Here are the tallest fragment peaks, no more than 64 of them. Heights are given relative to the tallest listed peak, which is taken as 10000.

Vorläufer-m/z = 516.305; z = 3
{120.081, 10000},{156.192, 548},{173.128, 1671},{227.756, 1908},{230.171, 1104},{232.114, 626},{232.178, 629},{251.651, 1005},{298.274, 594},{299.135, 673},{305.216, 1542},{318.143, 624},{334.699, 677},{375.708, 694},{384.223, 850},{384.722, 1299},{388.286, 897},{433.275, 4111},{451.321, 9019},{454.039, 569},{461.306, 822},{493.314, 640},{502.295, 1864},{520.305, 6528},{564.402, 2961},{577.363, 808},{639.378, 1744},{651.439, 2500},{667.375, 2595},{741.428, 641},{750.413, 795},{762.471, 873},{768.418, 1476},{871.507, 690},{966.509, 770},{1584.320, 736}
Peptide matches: {"[TMTpro]-QSFTQSLK[TMTpro]": "fairly confident"}
Mods: a TMTpro tag on the N-terminus and a TMTpro tag on K8
Calculated monoisotopic mass: 1545.9012 Da
Explained intensity: 70%
Cleavages seen: 7 of 7
Precursor neutral mass: 1545.893 Da
Peak identities:
{120.081, 10000} "immonium F",{156.192, 548} "unassigned",{173.128, 1671} "unassigned",{227.756, 1908} "unassigned",{230.171, 1104} "unassigned",{232.114, 626} "unassigned",{232.178, 629} "unassigned",{251.651, 1005} "unassigned",{298.274, 594} "unassigned",{299.135, 673} "unassigned",{305.216, 1542} "intact tag",{318.143, 624} "unassigned",{334.699, 677} "unassigned",{375.708, 694} "unassigned",{384.223, 850} "unassigned",{384.722, 1299} "unassigned",{388.286, 897} "unassigned",{433.275, 4111} "b1",{451.321, 9019} "y1",{454.039, 569} "unassigned",{461.306, 822} "unassigned",{493.314, 640} "unassigned",{502.295, 1864} "b2-H2O",{520.305, 6528} "b2",{564.402, 2961} "y2",{577.363, 808} "unassigned",{639.378, 1744} "a3",{651.439, 2500} "y3",{667.375, 2595} "b3",{741.428, 641} "unassigned",{750.413, 795} "b4-H2O",{762.471, 873} "y4-NH3",{768.418, 1476} "b4",{871.507, 690} "unassigned",{966.509, 770} "unassigned",{1584.320, 736} "unassigned"

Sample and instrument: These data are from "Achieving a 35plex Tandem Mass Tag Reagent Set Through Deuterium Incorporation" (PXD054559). The sample was taken from Homo sapiens. Experimental condition: material: cells. The proteins underwent trypsin digestion. Acquired with HCD fragmentation.